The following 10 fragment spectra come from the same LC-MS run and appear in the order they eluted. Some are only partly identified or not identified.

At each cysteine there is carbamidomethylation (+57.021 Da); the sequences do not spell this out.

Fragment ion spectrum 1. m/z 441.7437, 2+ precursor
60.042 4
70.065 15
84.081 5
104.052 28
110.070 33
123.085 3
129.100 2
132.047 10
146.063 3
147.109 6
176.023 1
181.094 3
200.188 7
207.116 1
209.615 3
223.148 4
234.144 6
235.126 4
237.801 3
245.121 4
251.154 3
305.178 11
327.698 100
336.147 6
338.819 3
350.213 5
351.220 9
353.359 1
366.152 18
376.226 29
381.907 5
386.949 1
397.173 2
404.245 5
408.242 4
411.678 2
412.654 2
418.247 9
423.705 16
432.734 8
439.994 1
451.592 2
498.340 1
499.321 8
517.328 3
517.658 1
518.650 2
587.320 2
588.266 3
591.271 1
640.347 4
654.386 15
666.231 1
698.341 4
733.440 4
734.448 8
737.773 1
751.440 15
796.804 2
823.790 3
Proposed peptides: {"MPHIVASK": "high"}
Cleavages seen: 7 of 7
Protein: L-lactate dehydrogenase (LDHAL6B, A0A9L0SXS2)
Peak identities:
* 327.698 = y6²⁺
* 110.070 = Imm-H
* 376.226 = y7²⁺
* 104.052 = Imm-M
* 366.152 = b3
* 751.440 = y7
* 70.065 = Imm-P
* 654.386 = y6
* 305.178 = y3
* 499.321 = y5-H2O
* 432.734 = precursor-H2O²⁺
* 147.109 = y1
* 234.144 = y2
* 404.245 = y4
* 350.213 = int HIV
* 84.081 = Imm-K-NH3
* 733.440 = y7-H2O
* 517.328 = y5
* 129.100 = y1-H2O

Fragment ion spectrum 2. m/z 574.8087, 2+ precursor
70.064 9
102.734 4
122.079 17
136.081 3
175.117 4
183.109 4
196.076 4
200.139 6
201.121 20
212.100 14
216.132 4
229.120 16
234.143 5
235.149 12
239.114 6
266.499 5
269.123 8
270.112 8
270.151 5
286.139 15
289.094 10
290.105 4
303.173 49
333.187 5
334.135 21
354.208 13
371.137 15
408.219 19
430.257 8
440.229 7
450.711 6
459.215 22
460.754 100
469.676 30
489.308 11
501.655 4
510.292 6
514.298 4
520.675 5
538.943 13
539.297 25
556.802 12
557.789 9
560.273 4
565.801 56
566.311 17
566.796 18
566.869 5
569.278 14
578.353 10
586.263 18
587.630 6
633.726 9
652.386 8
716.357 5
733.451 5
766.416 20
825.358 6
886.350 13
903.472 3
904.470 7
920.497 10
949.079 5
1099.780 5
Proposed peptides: {"EVGPNIVHQR": "high"}
Cleavages seen: 9 of 9
Protein: Actin related protein T3 (ACTRT3, A0A3Q2HJJ5)
Peak identities:
* 460.754 = y8²⁺
* 565.801 = precursor-H2O²⁺
* 303.173 = y2
* 539.297 = y4
* 766.416 = y6
* 201.121 = a2
* 229.120 = b2
* 286.139 = b3
* 212.100 = int PN
* 920.497 = y8
* 70.064 = Imm-P
* 652.386 = y5
* 269.123 = int GPN
* 440.229 = y3
* 510.292 = y9²⁺
* 175.117 = y1
* 903.472 = y8-NH3

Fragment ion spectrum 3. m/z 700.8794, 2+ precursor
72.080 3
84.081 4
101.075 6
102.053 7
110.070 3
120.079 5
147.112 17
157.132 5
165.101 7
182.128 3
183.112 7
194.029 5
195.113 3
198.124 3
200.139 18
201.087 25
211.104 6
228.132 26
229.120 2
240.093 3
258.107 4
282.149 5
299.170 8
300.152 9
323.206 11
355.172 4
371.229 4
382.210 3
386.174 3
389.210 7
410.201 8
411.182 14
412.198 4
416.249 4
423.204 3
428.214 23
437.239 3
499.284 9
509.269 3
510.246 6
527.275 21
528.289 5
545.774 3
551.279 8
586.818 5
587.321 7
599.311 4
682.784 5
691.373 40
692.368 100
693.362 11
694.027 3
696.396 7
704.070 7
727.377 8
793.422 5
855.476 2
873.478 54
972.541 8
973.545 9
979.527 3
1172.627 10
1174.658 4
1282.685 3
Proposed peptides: unidentified

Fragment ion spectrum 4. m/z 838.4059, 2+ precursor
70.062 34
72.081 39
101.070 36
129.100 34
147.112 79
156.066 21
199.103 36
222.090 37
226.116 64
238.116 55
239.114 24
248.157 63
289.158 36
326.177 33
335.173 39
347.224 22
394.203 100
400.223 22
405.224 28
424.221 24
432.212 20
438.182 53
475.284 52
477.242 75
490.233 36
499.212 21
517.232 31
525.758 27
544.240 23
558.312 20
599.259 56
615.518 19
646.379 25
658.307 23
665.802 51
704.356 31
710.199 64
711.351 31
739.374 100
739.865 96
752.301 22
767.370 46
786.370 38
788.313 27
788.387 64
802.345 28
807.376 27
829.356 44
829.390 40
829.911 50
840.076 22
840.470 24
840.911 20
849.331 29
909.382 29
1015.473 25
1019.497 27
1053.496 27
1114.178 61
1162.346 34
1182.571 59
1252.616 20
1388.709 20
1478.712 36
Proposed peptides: {"TPGPAAYQQTDAQVTK": "fairly high"}
Cleavages seen: 9 of 15
Protein: Ciliary microtubule associated protein 1A (CIMAP1A, F7E390)
Peak identities:
* 394.203 = int PGPAA
* 739.374 = y14²⁺
* 147.112 = y1
* 477.242 = b6-H2O
* 226.116 = int GPA
* 248.157 = y2
* 238.116 = b3-H2O
* 475.284 = y4
* 829.911 = precursor-NH3²⁺
* 829.390 = precursor-H2O²⁺
* 72.081 = Imm-V
* 335.173 = b4-H2O
* 786.370 = b8
* 199.103 = b2
* 101.070 = Imm-Q
* 129.100 = y1-H2O
* 70.062 = Imm-P
* 1015.473 = b10
* 424.221 = b5
* 658.307 = b7
* 347.224 = y3
* 1252.616 = y11

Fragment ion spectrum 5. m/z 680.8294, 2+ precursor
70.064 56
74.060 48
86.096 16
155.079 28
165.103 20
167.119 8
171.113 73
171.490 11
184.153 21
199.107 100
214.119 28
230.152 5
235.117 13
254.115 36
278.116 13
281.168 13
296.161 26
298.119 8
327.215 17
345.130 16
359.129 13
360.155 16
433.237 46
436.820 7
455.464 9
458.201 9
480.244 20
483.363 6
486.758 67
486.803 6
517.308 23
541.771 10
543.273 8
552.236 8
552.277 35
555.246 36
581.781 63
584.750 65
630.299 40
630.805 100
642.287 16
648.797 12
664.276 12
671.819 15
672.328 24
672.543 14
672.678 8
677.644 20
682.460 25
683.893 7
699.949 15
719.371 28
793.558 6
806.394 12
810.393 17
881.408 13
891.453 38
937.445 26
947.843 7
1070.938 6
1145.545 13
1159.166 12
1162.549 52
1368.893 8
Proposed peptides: {"TPPQMSPAATMTK": "high"}
Cleavages seen: 8 of 12
Peak identities:
* 199.107 = b2
* 171.113 = a2
* 581.781 = y11²⁺
* 70.064 = Imm-P
* 1162.549 = y11
* 74.060 = a1
* 630.299 = y12²⁺
* 555.246 = b5
* 719.371 = y7
* 937.445 = y9
* 296.161 = b3
* 672.328 = precursor-NH3²⁺
* 480.244 = y4
* 810.393 = b8
* 642.287 = b6
* 671.819 = precursor-H2O²⁺
* 1145.545 = y11-NH3
* 881.408 = b9
* 806.394 = y8
* 230.152 = y2-H2O

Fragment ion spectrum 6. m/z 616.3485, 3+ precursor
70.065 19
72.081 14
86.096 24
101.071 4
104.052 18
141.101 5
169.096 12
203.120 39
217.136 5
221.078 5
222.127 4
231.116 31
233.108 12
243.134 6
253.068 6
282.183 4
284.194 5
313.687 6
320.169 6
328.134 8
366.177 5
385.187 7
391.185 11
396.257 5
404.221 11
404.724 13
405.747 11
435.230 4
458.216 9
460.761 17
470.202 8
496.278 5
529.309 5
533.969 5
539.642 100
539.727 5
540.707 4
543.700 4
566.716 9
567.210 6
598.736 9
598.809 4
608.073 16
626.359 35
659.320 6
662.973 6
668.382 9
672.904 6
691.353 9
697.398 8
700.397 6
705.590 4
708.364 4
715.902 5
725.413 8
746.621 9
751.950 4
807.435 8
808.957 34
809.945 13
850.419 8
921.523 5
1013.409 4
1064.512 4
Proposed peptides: {"MVPANTPVQVIAPPERK": "fairly high"}
Cleavages seen: 5 of 16
Protein: Actin related protein T3 (ACTRT3, A0A3Q2HJJ5)
Peak identities:
* 539.642 = y15³⁺
* 203.120 = a2
* 626.359 = y5
* 808.957 = y15²⁺
* 231.116 = b2
* 86.096 = Imm-L/I
* 70.065 = Imm-P
* 104.052 = Imm-M
* 72.081 = Imm-V
* 405.747 = y7²⁺
* 697.398 = y6
* 313.687 = y5²⁺
* 715.902 = y13-H2O²⁺
* 529.309 = y4
* 101.071 = Imm-Q
* 282.183 = int IAP

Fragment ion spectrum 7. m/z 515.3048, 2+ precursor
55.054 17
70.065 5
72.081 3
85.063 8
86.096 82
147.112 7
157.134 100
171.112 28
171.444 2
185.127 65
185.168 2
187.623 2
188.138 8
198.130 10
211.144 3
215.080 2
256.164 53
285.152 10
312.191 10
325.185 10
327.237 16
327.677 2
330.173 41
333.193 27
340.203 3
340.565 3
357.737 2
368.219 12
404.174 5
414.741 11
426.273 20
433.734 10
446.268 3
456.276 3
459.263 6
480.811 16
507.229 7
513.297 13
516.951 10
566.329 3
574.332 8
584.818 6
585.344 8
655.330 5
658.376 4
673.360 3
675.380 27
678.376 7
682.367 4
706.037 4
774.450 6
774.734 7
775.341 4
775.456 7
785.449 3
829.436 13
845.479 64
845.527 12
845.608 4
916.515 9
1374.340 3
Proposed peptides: {"LAAVTGAIWK": "high"}
Cleavages seen: 9 of 9
Protein: Outer dynein arm-docking complex subunit 2 (ODAD2, F6UYH7)
Peak identities:
* 157.134 = a2
* 86.096 = Imm-L/I
* 185.127 = b2
* 845.479 = y8
* 256.164 = b3
* 171.112 = int AV
* 675.380 = y6
* 333.193 = y2
* 513.297 = b6
* 414.741 = y8-NH3²⁺
* 916.515 = y9
* 574.332 = y5
* 147.112 = y1
* 774.450 = y7
* 72.081 = Imm-V
* 566.329 = b7-H2O
* 446.268 = y3
* 456.276 = b5

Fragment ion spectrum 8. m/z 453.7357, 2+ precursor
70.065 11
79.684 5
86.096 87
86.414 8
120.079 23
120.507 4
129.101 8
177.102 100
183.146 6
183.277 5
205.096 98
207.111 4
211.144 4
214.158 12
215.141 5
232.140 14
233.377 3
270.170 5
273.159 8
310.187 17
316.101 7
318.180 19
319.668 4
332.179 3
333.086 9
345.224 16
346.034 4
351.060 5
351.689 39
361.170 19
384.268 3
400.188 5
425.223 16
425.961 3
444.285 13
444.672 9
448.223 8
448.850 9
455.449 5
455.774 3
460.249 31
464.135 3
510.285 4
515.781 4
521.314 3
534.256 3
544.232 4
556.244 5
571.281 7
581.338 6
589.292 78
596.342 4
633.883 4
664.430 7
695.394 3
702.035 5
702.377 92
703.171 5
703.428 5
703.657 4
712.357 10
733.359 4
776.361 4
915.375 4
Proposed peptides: {"GFLEDLGR": "high"}
Cleavages seen: 6 of 7
Protein: 5'-nucleotidase, cytosolic IB (NT5C1B, F7AJ59)
Peak identities:
* 177.102 = a2
* 205.096 = b2
* 702.377 = y6
* 86.096 = Imm-L/I
* 589.292 = y5
* 351.689 = y6²⁺
* 460.249 = y4
* 120.079 = Imm-F
* 318.180 = b3
* 425.223 = y7²⁺
* 345.224 = y3
* 232.140 = y2
* 571.281 = y5-H2O
* 544.232 = b5-H2O

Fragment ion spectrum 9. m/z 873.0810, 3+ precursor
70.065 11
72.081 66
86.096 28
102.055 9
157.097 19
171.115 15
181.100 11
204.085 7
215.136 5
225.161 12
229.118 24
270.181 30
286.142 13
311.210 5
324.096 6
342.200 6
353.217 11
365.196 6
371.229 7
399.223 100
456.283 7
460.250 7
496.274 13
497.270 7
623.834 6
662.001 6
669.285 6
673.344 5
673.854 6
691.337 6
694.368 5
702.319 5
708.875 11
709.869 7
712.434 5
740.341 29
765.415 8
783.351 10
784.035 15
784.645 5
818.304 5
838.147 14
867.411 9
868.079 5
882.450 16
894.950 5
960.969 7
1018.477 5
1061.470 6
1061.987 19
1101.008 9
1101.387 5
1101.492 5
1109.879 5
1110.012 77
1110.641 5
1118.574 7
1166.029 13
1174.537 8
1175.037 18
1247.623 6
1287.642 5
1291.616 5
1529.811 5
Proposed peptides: {"LGVEPSDDDCIAVQHVCTIVSFR": "fairly high"}
Cleavages seen: 9 of 22
Protein: hexokinase (HK1, A0A5F5PLX4)
Peak identities:
* 399.223 = b4
* 1110.012 = y19²⁺
* 72.081 = Imm-V
* 270.181 = b3
* 86.096 = Imm-L/I
* 229.118 = int VE
* 157.097 = int GV
* 1175.037 = y20²⁺ 13C
* 882.450 = y7
* 171.115 = b2
* 496.274 = b5
* 1166.029 = y20-NH3²⁺
* 708.875 = y12²⁺
* 70.065 = Imm-P
* 1101.008 = y19-H2O²⁺
* 102.055 = Imm-E
* 867.411 = precursor-NH3³⁺
* 765.415 = y13²⁺
* 1174.537 = y20²⁺
* 1118.574 = y9
* 371.229 = a4
* 1061.470 = y18²⁺
* 1529.811 = y13
* 1101.492 = y19-NH3²⁺
* 673.344 = y11²⁺

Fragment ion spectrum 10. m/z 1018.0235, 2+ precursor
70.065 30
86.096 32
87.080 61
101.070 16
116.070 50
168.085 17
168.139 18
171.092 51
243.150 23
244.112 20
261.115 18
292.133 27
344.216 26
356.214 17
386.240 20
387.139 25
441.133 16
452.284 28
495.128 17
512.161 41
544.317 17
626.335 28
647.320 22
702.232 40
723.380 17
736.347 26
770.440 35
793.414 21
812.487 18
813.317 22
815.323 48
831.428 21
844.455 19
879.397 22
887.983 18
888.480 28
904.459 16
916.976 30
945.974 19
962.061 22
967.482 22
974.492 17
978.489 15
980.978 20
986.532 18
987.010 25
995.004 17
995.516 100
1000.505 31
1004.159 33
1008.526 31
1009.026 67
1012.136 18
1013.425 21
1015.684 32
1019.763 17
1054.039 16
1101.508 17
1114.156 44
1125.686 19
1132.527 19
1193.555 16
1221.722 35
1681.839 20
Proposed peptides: unassigned

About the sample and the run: organism=Equus caballus. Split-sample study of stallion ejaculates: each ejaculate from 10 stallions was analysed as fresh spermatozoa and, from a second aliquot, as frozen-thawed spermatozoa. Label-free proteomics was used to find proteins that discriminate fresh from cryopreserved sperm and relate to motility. Experimental condition: material: spermatozoa; method: reversed-phase UHPLC, positive ESI, Q-TOF, auto MS/MS, label-free. Proteins were proteolysed with trypsin. For these spectra the fragmentation method was CID.